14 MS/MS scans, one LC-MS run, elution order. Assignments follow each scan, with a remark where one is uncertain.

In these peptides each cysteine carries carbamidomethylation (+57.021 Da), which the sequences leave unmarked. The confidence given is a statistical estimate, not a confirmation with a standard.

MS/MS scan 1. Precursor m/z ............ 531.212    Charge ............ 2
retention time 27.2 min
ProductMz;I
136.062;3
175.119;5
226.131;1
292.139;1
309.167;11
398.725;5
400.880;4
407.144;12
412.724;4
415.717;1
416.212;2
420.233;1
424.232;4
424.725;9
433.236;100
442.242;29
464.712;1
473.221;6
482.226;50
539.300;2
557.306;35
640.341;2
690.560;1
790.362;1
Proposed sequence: S(+79.97)RT(+79.97)PPTSR
Assignment confidence: 0.95
Assigned peaks:
482.226 precursor-H3PO4++
557.306 y5
442.242 y4-H2O
407.144 b3-H3PO4
398.725 y7-H3PO4++
175.119 y1
640.341 y6-H3PO4
539.300 y5-H2O
226.131 b2-H3PO4

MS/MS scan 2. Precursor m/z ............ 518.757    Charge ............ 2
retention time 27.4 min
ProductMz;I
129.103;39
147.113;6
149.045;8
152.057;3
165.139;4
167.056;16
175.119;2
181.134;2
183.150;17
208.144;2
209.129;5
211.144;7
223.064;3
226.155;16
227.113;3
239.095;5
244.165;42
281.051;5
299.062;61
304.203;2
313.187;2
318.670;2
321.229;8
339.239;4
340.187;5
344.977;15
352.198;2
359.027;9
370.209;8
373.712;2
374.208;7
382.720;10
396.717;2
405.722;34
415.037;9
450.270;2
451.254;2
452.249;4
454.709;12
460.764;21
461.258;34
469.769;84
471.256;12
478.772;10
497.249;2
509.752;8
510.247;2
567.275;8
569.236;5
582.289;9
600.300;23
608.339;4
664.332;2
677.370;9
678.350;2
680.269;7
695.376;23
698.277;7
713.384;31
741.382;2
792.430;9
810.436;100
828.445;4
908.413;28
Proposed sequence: KPIETGS(+79.97)PK
Assignment confidence: 0.98
Assigned peaks:
810.436 y8-H3PO4
469.769 precursor-H3PO4++
244.165 y2
129.103 y1-H2O
405.722 y8-H3PO4++
713.384 y7-H3PO4
908.413 y8
695.376 b7-H3PO4
600.300 y6-H3PO4
183.150 internal PI-CO
226.155 b2
471.256 y5-H3PO4
454.709 y8++
792.430 b8-H3PO4
509.752 precursor-H2O++
370.209 y4-H3PO4
321.229 b3-H2O
698.277 y6
680.269 y6-H2O
211.144 internal PI
147.113 y1
340.187 internal PIE
209.129 b2-NH3
569.236 y5
339.239 b3
608.339 b6-H2O
450.270 b4-H2O
451.254 b4-NH3
510.247 precursor-NH3++
313.187 y3-H3PO4
396.717 b8-H3PO4++
208.144 b2-H2O

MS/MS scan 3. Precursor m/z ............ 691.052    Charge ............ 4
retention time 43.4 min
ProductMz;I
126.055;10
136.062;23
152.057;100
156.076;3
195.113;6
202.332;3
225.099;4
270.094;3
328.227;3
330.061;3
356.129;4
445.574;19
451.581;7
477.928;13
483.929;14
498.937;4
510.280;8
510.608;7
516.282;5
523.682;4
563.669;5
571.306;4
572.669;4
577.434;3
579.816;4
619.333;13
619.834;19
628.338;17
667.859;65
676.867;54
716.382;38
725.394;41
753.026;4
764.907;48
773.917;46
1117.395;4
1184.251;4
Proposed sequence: SHS(+79.97)GTS(+79.97)PDNTAPPPPPPRPQPSHSR
Assignment confidence: 0.35
Next best: S(+79.97)HSGTS(+79.97)PDNTAPPPPPPRPQPSHSR [0.15]; SHSGT(+79.97)S(+79.97)PDNTAPPPPPPRPQPSHSR [0.15]; SHSGTS(+79.97)PDNT(+79.97)APPPPPPRPQPSHSR [0.10]
Localization is not certain.
Assigned peaks (best match):
667.859 y12-H2O++
676.867 y12++
764.907 y14-H2O++
773.917 y14++
725.394 y13++
716.382 y13-H2O++
619.834 y11-NH3++
628.338 y11++
483.929 y13+++
619.333 y11-H2O++
451.581 y12+++
195.113 internal PP
563.669 b10-H2O++
516.282 y14+++
225.099 b2
523.682 b10-H3PO4++
579.816 y10++
572.669 b10++
571.306 y10-NH3++
1117.395 b11-H3PO4

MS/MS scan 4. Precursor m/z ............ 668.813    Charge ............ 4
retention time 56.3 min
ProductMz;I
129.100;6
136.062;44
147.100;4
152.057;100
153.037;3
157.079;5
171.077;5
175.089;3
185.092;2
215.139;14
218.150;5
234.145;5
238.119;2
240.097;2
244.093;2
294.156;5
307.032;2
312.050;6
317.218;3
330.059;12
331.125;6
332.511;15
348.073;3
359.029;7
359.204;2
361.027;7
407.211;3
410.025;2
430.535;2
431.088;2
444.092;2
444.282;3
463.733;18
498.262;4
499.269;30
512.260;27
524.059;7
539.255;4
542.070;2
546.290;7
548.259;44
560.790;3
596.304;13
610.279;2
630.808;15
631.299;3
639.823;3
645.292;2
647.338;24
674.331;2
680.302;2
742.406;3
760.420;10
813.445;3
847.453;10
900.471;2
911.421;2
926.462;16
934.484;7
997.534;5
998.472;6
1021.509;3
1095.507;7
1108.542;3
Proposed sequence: GVHIHQAGGS(+79.97)PPASSTSSSSLTNDVAK
Assignment confidence: 0.99
Assigned peaks:
512.260 b11-H3PO4++
647.338 y6
463.733 b10-H3PO4++
926.462 b10-H3PO4
596.304 b13-H3PO4++
760.420 y7
847.453 y8
546.290 y5
934.484 y9
129.100 a2
331.125 internal TND
218.150 y2
294.156 b3
639.823 b14-H3PO4++
1021.509 y10
317.218 y3
560.790 b12-H3PO4++
742.406 y7-H2O
1108.542 y11
645.292 b13++
430.535 b13+++
680.302 b14-NH3++

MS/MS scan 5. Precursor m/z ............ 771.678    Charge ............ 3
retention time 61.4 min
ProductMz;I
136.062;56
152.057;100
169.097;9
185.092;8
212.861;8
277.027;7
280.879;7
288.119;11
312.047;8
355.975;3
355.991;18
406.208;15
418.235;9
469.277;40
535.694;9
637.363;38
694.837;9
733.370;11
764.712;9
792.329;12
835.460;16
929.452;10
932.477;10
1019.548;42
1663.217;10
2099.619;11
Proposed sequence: ESAAPAS(+79.97)PAPS(+79.97)PAPSPTPAPPQK
Assignment confidence: 0.50
Next best: ES(+79.97)AAPASPAPS(+79.97)PAPSPTPAPPQK [0.05]
Localization is not certain.
Assigned peaks (best match):
1019.548 y10
469.277 y4
637.363 y6
835.460 y8
288.119 b3
418.235 y8++

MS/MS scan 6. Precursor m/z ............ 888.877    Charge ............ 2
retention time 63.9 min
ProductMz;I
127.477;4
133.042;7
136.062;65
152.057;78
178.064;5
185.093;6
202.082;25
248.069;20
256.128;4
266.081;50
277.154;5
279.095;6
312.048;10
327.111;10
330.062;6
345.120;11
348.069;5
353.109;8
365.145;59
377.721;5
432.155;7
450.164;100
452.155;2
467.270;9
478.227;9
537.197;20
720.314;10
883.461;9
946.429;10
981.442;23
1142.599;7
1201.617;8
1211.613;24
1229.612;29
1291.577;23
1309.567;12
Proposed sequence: RLS(+79.97)QSSLESATSPSCS
Assignment confidence: 0.40
Next best: RLSQSS(+79.97)LESATSPSCS [0.30]; RLSQS(+79.97)SLESATSPSCS [0.20]
Localization is not certain.
Assigned peaks (best match):
450.164 y4
266.081 y2
1229.612 b12-H3PO4
981.442 b8
248.069 y2-H2O
537.197 y5
1309.567 b12-H2O
345.120 internal PSC
327.111 internal PSC-H2O
883.461 b8-H3PO4
467.270 b4-H3PO4
353.109 y3
133.042 imm. C(cam)
432.155 y4-H2O
185.093 internal SP

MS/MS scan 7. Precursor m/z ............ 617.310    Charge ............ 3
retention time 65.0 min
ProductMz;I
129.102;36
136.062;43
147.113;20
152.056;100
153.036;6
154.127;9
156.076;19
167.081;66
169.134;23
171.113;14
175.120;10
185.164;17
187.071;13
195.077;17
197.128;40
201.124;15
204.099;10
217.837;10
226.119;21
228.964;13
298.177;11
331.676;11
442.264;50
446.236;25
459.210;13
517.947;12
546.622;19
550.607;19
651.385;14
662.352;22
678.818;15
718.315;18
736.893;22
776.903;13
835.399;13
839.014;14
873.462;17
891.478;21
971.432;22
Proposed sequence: LSPPVASGGIPHQS(+79.97)PPTK
Assignment confidence: 0.65
Next best: LSPPVAS(+79.97)GGIPHQSPPTK [0.20]
Localization is not certain.
Assigned peaks (best match):
442.264 y4
129.102 y1-H2O
971.432 y8
147.113 y1
550.607 y16+++
873.462 y8-H3PO4
678.818 y13++
201.124 b2
298.177 b3

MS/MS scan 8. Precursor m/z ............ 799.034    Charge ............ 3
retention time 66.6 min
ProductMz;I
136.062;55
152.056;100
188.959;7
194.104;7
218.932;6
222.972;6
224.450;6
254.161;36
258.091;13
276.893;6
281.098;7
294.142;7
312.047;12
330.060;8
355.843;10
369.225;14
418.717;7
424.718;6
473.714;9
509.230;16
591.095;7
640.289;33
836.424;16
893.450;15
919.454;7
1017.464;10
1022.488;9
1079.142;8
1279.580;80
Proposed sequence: RPGGSS(+79.97)PLNAVPCEGPPGSEPPR
Assignment confidence: 0.70
Next best: RPGGS(+79.97)SPLNAVPCEGPPGSEPPR [0.20]
Localization is not certain.
Assigned peaks (best match):
1279.580 y12
254.161 b2
640.289 y12++
836.424 y8
509.230 b10++
893.450 y9
369.225 y3
258.091 internal PC
1017.464 b10
1022.488 y10
473.714 b9++
418.717 y8++
424.718 b9-H3PO4++

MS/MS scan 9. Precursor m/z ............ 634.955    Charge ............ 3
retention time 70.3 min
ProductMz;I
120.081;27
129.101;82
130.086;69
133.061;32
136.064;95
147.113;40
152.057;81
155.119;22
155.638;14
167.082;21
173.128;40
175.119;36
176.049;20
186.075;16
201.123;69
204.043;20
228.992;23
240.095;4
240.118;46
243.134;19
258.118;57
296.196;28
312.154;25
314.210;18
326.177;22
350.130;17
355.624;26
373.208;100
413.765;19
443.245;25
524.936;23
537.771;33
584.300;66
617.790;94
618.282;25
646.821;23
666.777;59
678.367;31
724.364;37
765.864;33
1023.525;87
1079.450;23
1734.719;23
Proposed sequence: ISLEQPPNGSDT(+79.97)PNPEK
Assignment confidence: 0.60
Next best: ISLEQPPNGS(+79.97)DTPNPEK [0.40]
Localization is not certain.
Assigned peaks (best match):
373.208 y3
617.790 y12-H3PO4++
1023.525 b10
129.101 y1-H2O
130.086 y1-NH3
201.123 b2
584.300 y5
666.777 y12++
147.113 y1
173.128 a2
296.196 b3-H2O
443.245 b4
243.134 internal LE
314.210 b3

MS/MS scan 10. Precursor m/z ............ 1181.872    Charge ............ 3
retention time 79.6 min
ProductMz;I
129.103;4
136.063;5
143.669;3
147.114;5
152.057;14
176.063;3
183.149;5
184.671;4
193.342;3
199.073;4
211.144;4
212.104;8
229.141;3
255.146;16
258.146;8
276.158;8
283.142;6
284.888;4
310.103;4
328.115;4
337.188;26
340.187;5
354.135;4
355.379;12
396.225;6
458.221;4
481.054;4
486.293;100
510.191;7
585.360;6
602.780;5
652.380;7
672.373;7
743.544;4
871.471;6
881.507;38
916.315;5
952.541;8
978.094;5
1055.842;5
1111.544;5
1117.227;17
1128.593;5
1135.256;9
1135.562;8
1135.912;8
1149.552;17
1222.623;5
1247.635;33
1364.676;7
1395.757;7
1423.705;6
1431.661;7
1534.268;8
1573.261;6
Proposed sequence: GPGAPGLAHLQES(+79.97)QAGS(+79.97)DTDVEEGKAPQAVPLEK
Assignment confidence: 0.40
Next best: GPGAPGLAHLQESQAGS(+79.97)DT(+79.97)DVEEGKAPQAVPLEK [0.25]; GPGAPGLAHLQES(+79.97)QAGSDT(+79.97)DVEEGKAPQAVPLEK [0.25]
Localization is not certain.
Assigned peaks (best match):
486.293 y4
881.507 y8
255.146 a4
952.541 y9
276.158 y2
212.104 b3
258.146 y2-H2O
1395.757 y13
283.142 b4
585.360 y5
871.471 b10
396.225 internal PQAV
1128.593 b12
340.187 internal PLE
147.114 y1
1111.544 b12-NH3
129.103 y1-H2O

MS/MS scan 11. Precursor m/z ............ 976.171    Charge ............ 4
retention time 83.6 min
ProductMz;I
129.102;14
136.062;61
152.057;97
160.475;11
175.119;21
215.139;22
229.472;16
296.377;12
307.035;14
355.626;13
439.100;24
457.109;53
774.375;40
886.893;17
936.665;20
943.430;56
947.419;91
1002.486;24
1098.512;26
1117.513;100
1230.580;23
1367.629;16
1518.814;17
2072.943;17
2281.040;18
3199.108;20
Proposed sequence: ELNS(+79.97)NHDGADETSEKEQQEAIEHIDEVQNEIDR
Assignment confidence: 0.25
Next best: ELNSNHDGADETS(+79.97)EKEQQEAIEHIDEVQNEIDR [0.20]; ELNSNHDGADET(+79.97)SEKEQQEAIEHIDEVQNEIDR [0.10]
Localization is not certain.
Assigned peaks (best match):
1117.513 y9
774.375 y6
1002.486 y8
215.139 a2
175.119 y1

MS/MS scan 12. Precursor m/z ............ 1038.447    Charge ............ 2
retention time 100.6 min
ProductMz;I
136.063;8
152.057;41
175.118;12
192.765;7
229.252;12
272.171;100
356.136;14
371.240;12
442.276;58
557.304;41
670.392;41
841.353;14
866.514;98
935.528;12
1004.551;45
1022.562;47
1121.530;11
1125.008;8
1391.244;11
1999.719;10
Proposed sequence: AGMSSNQS(+79.97)ISS(+79.97)PVLDAVPR
Assignment confidence: 0.45
Next best: AGMS(+79.97)SNQSISS(+79.97)PVLDAVPR [0.25]; AGMSS(+79.97)NQSISS(+79.97)PVLDAVPR [0.25]
Localization is not certain.
Assigned peaks (best match):
272.171 y2
866.514 y8
442.276 y4
1022.562 y10-H3PO4
670.392 y6
557.304 y5
371.240 y3
175.118 y1
935.528 y9-H3PO4

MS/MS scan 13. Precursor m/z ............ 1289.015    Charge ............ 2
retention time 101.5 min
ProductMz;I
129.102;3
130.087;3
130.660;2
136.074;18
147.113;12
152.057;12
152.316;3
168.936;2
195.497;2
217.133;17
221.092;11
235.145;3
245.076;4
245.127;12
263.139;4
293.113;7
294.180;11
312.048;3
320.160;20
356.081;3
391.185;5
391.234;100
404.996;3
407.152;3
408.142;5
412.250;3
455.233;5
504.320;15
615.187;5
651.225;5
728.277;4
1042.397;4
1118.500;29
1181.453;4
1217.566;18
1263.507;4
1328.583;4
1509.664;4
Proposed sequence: YGVYEDENYEVGS(+79.97)DDEEIPFK
Assignment confidence: 0.90
Assigned peaks:
391.234 y3
1118.500 y10-H3PO4
320.160 b3
136.074 imm. Y
1217.566 y11-H3PO4
217.133 internal PF-CO
504.320 y4
147.113 y1
245.127 internal PF
221.092 b2
294.180 y2
293.113 internal YE
408.142 internal YED
263.139 internal VY
1509.664 y13-H3PO4
245.076 internal ED
129.102 y1-H2O
407.152 internal ENY
130.087 y1-NH3
235.145 internal VY-CO

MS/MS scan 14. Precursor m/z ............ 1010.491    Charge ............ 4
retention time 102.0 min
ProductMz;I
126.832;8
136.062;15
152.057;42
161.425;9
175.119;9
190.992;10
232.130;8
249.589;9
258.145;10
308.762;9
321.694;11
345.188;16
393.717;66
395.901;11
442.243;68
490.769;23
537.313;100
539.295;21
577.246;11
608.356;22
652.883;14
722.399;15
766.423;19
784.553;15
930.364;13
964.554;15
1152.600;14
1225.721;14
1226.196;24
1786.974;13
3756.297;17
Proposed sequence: GSPPRPPPPPPLLGTVSS(+79.97)PSSS(+79.97)PTHLWTGEVSAAPPPAR
Assignment confidence: 0.25
Next best: GSPPRPPPPPPLLGT(+79.97)VSSPSSS(+79.97)PTHLWTGEVSAAPPPAR [0.05]; GSPPRPPPPPPLLGTVS(+79.97)SPSSS(+79.97)PTHLWTGEVSAAPPPAR [0.05]; GSPPRPPPPPPLLGTVSS(+79.97)PSS(+79.97)SPTHLWTGEVSAAPPPAR [0.05]
Localization is not certain.
Assigned peaks (best match):
537.313 y5
442.243 b9++
393.717 b8++
490.769 b10++
608.356 y6
539.295 b11++
766.423 y8
345.188 b7++
1152.600 y12
258.145 internal GTV
175.119 y1

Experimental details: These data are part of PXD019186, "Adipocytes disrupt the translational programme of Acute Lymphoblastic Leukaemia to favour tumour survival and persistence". Species of origin: Homo sapiens. Conditions of this sample: strain: Nalm-6; material: leukaemia cells isolated from co-culture; health: acute lymphoblastic leukaemia; medium: RPMI 1640 with 10% FBS; extract: phosphopeptides (TiO2 enrichment). Proteolysis: trypsin. MS used: Q Exactive.